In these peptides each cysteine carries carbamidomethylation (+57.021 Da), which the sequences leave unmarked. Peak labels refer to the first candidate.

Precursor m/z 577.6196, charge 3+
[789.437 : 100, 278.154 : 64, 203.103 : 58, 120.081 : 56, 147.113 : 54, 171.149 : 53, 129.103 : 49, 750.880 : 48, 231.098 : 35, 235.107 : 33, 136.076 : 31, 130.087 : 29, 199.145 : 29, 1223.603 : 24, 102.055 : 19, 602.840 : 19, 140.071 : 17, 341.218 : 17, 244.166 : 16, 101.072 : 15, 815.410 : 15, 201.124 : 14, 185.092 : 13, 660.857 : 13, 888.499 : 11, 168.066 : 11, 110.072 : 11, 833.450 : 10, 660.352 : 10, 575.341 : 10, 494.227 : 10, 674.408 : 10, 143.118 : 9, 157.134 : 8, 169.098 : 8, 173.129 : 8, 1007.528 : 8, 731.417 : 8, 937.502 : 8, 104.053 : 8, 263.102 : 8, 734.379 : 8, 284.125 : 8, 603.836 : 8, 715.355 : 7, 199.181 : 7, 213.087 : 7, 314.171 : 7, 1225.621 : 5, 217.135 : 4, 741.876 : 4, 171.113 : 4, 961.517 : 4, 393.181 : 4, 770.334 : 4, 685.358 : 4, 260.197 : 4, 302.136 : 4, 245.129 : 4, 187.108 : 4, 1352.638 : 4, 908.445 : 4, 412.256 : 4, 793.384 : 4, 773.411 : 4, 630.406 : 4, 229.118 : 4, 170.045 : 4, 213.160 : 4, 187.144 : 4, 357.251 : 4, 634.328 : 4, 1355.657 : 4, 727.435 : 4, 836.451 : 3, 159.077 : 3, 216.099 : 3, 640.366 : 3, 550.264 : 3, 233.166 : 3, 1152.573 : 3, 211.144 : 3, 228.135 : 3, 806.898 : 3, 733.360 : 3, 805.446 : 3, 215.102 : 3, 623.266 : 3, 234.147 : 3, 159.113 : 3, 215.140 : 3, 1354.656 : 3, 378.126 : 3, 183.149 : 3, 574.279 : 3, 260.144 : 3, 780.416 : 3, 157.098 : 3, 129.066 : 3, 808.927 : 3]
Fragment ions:
101.072,imm. Q
102.055,imm. E
104.053,imm. M
120.081,imm. F
129.103,y1-H2O
130.087,y1-NH3
136.076,imm. Y
147.113,y1
203.103,a2
213.087,b2-H2O
231.098,b2
260.144,y2-H2O
278.154,y2
284.125,b3-H2O
302.136,b3
341.218,internal LVQ
393.181,y3
494.227,y4
623.266,y5
715.355,y11 2+
734.379,b6
741.876,y12-H2O 2+
750.880,y12 2+
770.334,y6
806.898,y13-NH3 2+
815.410,y13 2+
833.450,b7
961.517,b8
Best match: TEAYRLVQFETN[Deamidated]MK (confidence 0.99)
Mods: deamidation on N12; Explained intensity: 48%; Protein match: Mitochondrial amidoxime reducing component 2 (MTARC2, Q969Z3); Residues: 174-187; Species: Homo sapiens; Measured neutral mass: 1729.837 Da; Order not shown by the fragments: Y4-L6

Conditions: The biological material was derived from Homo sapiens. Sample details: method: Q Exactive, LC-MS/MS. The protease here was trypsin. MS2 fragmentation method: HCD.